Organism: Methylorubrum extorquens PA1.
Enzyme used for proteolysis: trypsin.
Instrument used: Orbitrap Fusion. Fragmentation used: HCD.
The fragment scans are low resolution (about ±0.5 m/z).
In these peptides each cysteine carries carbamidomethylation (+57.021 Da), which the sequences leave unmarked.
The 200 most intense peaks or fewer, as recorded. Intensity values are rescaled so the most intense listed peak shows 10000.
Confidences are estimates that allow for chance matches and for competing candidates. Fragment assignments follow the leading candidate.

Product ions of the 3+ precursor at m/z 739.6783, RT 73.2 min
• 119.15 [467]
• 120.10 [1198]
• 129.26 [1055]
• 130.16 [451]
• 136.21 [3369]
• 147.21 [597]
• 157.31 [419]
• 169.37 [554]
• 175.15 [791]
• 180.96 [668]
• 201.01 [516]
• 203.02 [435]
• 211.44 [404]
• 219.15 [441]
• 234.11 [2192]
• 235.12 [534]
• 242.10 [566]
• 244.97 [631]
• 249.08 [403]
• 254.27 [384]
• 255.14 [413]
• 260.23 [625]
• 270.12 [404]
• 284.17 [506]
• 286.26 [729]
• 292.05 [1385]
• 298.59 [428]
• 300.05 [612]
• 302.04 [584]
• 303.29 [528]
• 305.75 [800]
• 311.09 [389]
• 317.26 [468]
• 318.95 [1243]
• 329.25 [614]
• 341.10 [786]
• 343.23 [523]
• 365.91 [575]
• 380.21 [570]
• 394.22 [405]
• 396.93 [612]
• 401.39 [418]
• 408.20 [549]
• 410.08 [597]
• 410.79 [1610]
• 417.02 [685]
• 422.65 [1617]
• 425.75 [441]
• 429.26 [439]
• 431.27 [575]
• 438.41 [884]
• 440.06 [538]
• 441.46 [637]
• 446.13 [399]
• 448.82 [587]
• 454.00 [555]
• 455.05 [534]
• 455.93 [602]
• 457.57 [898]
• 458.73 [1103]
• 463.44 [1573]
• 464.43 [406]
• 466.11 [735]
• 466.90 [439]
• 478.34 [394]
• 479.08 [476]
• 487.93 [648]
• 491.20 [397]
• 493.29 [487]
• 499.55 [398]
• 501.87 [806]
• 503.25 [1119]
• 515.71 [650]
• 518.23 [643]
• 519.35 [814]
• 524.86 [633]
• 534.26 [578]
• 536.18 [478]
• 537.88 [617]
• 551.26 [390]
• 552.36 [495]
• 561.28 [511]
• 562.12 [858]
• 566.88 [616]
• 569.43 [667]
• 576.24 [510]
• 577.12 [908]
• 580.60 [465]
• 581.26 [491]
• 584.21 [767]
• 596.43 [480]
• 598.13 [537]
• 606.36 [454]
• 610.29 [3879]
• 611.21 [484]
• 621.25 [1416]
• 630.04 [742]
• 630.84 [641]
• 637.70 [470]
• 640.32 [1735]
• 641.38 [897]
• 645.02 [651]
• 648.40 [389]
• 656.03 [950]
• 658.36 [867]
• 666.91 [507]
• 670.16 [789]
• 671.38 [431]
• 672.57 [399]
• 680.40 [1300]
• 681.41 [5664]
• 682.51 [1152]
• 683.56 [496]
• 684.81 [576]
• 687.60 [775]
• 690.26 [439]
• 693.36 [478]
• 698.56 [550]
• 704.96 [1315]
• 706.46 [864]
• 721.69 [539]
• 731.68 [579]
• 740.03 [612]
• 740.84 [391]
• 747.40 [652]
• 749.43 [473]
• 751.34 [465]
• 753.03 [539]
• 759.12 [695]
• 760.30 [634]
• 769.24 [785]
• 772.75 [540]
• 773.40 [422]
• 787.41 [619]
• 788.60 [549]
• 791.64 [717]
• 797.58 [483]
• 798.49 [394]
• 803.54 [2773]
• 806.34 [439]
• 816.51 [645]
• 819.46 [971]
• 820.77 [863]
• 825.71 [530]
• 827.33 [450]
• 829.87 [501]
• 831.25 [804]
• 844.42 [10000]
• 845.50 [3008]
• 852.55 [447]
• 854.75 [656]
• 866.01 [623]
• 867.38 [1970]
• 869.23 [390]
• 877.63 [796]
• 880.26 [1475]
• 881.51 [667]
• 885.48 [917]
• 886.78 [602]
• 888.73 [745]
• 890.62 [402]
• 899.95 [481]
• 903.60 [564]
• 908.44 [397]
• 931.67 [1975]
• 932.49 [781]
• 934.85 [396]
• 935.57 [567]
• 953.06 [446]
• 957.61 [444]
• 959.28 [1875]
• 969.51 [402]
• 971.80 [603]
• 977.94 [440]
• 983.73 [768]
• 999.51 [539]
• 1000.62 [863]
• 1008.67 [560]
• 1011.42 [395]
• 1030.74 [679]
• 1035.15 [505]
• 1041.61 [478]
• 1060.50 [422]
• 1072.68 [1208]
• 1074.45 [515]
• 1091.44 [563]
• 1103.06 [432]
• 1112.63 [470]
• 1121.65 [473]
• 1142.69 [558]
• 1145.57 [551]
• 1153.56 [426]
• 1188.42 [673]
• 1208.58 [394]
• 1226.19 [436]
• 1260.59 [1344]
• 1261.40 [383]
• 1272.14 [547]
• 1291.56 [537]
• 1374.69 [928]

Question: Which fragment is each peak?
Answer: 175.15 -> y1, 463.44 -> y3, 610.29 -> y4, 305.75 -> y4^2, 681.41 -> y5, 844.42 -> y6, 957.61 -> y7, 1072.68 -> y8, 569.43 -> b5, 640.32 -> b6, 803.54 -> b7, 931.67 -> b8, 1145.57 -> b10, 1260.59 -> b11, 234.11 -> a2, 120.10 -> F immonium, 136.21 -> Y immonium, 464.43 -> y3 isotope, 611.21 -> y4 isotope, 641.38 -> b6 isotope, 682.51 -> y5 isotope, 845.50 -> y6 isotope, 932.49 -> b8 isotope, 1261.40 -> b11 isotope

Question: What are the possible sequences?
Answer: NFGHLAYQVDDIYAFCQR (0.99)

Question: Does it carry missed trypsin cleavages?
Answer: The peptide contains none.